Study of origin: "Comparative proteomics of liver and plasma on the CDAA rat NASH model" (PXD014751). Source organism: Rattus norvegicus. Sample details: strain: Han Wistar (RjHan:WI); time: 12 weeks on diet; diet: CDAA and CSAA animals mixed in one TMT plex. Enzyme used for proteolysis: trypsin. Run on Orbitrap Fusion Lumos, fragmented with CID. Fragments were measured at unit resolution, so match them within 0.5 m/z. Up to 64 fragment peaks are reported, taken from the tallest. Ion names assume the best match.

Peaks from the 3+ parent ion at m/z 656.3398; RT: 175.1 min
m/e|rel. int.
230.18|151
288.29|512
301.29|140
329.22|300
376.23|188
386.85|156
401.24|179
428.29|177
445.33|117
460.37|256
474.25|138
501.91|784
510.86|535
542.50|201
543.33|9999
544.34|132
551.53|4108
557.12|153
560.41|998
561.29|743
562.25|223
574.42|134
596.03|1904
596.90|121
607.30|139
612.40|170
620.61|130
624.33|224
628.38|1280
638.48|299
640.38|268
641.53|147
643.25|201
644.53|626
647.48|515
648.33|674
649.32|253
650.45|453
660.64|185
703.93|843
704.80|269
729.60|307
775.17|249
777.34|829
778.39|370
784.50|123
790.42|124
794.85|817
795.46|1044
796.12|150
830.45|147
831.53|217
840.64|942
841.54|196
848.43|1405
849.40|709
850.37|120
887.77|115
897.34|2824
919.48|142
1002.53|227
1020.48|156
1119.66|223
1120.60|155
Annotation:
- 288.29: y2 +LR
- 648.33: y5 +SC[Carbamidomethyl]L
- 777.34: y6 +E
- 848.43: y7 +A
- 643.25: b5
- 1020.48: b8 +FET
- 510.86: b8^2
- 1119.66: b9 +V
- 560.41: b9^2
- 596.03: b10^2 +A
- 703.93: b12^2 +ES
- 840.64: b14^2 +C[Carbamidomethyl]L
- 897.34: b15^2 +L
- 543.33: y4-H2O
- 1002.53: b8-H2O
- 501.91: b8-H2O^2
- 551.53: b9-H2O^2
- 650.45: precursor-H2O^3
- 544.34: y4-H2O isotope
- 649.32: y5 isotope
- 778.39: y6 isotope
- 849.40: y7 isotope
- 1120.60: b9 isotope
Ranked matches:
- [TMT6plex]-SAGPTFETVAESC[Carbamidomethyl]LLR | 90%
Formula: C82[13C]4H140N21[15N]O28S
Theoretical neutral mass: 1966.0033 Da
Precursor error: -2.9 ppm
Matched intensity: 72%
Source protein: Purine nucleoside phosphorylase (Pnp, P85973)
Organism: Rattus norvegicus
Peptide ends: one end was not made by the enzyme